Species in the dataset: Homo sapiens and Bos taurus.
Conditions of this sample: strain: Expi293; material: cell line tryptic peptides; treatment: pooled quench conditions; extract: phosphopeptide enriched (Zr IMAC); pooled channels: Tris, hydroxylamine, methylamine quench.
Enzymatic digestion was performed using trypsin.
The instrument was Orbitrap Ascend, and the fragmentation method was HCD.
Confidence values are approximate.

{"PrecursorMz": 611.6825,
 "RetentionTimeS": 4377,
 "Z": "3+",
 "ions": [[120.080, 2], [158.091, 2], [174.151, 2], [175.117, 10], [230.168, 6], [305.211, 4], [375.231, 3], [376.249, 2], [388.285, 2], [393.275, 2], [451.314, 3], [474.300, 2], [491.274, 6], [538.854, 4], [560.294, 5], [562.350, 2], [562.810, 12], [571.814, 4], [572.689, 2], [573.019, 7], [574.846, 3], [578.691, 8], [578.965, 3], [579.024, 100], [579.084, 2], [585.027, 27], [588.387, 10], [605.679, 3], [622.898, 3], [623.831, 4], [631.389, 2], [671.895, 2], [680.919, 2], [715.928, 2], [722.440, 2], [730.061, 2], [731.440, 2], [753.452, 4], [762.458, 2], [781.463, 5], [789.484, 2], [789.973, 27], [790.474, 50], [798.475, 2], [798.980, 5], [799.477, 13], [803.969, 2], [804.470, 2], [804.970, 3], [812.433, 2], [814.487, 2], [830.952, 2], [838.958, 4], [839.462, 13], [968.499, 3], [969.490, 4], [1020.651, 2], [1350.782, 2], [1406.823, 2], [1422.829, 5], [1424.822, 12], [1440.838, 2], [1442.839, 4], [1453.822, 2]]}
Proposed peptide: [TMTpro]-ADS[Phospho]VGK[TMTpro]LVTVR (confidence 99%)
PTMs: a TMTpro tag on the N-terminus, phosphorylation on S3 and a TMTpro tag on K6
Molecular formula: C65[13C]14H140N17[15N]4O25P
Calculated monoisotopic mass: 1832.0418 Da
Intensity explained: 39%
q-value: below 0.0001
Precursor neutral mass: 1832.026 Da
Peak annotations: {"y1-NH3": 158.091, "y1": 175.117, "whole tag": 305.211, "y3": 375.231, "b1": 376.249, "y4": 474.300, "b2": 491.274, "y7^2": 538.854, "b3-H3PO4": 560.294, "b6-H3PO4^2": 574.846, "p-H3PO4^3": 579.024, "y8^2": 588.387, "p-H2O^3": 605.679, "y9-H3PO4^2": 622.898, "b6^2": 623.831, "b7-H3PO4^2": 631.389, "b8-H3PO4^2": 680.919, "b9-H3PO4^2": 731.440}